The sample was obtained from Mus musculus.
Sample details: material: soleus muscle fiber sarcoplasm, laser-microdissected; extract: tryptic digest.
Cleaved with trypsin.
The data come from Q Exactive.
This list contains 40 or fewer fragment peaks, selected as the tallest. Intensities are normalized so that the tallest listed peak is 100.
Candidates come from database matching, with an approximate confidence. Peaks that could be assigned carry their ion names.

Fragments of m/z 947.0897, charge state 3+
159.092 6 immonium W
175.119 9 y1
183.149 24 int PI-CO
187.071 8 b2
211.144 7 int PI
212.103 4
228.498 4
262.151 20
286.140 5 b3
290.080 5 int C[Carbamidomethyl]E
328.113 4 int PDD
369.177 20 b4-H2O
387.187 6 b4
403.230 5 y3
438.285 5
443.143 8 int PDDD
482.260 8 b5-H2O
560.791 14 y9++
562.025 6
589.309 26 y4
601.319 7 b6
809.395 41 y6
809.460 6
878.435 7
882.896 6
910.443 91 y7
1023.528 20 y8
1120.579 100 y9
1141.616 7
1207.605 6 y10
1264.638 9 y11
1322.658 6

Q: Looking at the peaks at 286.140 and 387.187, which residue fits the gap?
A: gap=101.047; residue=threonine (T); residue mass=101.048

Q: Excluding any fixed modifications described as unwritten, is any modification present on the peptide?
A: Yes, the peptide has carbamidomethylation on C8.

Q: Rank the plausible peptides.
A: DAVTLTWC[Carbamidomethyl]EPDDDGGSPITGYWVER
Estimated probability: 99%

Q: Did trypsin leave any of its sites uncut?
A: No missed cleavages.

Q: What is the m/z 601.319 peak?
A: The ion b6 accounts for m/z 601.319: the first 6 residues (DAVTLT), charge 1+.